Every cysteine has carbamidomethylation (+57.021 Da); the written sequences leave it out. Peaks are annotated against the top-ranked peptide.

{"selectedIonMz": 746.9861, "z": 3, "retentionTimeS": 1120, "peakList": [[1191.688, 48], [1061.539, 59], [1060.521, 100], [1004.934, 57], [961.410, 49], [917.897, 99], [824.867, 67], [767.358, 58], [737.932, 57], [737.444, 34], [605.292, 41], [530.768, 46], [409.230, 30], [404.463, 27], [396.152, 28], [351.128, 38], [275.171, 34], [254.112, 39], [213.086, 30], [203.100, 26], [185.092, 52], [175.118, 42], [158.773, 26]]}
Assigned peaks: a2 (203.100) | b2-18 (213.086) | y2 (275.171) | y9(2+) (530.768) | y5 (605.292) | y13(2+) (767.358) | y14(2+) (824.867) | y16(2+) (917.897) | y17(2+) (961.410) | y18(2+) (1004.934) | y9 (1060.521)
Proposed peptide: ETSSGEDQESEPKTESENQK
Probability: 90%
Mods: none | Formula: C87H139N25O44 | Calculated mass: 2237.9408 Da | Backbone bonds with an ion: 8 of 19 | From protein: Rab effector MyRIP (MYRIP, Q8NFW9) | Residues: 598-617 | Species: Homo sapiens | Residues the ladder does not order: E1-T2, G5-E6, Q8-E11, P12-E15, S16-N18, Q19-K20

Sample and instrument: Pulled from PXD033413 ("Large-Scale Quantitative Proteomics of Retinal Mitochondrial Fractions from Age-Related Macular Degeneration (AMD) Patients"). organism=Homo sapiens. Recorded for this sample: material: retinal pigment epithelium, organelle-enriched fraction; clinical group: no AMD (Minnesota Grading System stage 1). Protease for the digest: trypsin. Spectra were acquired on Orbitrap Fusion Lumos.